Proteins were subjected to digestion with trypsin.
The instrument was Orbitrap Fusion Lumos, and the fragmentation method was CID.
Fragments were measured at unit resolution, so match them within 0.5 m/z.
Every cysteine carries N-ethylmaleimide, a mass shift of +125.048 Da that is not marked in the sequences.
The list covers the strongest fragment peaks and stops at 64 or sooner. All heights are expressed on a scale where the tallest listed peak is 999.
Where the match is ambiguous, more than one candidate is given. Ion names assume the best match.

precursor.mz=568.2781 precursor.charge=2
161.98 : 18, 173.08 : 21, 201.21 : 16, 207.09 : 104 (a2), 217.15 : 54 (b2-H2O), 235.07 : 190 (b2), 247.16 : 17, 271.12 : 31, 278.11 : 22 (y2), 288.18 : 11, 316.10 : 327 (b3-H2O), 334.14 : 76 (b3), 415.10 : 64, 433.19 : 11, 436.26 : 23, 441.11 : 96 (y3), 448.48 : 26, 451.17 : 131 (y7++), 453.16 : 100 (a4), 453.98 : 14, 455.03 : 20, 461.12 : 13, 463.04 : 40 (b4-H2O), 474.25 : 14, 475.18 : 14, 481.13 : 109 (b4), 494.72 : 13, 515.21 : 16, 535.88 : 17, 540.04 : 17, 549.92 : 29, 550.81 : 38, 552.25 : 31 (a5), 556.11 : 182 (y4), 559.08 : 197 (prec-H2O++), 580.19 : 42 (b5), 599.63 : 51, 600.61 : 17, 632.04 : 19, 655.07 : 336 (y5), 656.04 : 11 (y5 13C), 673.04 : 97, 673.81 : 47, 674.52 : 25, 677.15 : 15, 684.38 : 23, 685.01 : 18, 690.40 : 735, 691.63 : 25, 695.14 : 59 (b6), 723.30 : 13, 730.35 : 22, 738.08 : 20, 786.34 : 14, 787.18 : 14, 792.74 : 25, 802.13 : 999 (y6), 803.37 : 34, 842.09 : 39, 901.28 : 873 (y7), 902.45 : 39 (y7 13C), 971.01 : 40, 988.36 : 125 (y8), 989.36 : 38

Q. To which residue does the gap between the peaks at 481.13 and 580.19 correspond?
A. The separation is 99.06, consistent with valine (V) at residue mass 99.07.

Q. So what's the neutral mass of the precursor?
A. A neutral mass of 1134.542 Da follows from (m/z − 1.00728) × 2.

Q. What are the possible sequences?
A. FSVFVDYMK (secure, 99%)

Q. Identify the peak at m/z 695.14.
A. m/z 695.14: b6, the first 6 residues (FSVFVD), charge 1+.

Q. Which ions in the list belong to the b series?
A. b2, b3, b4, b5 and b6.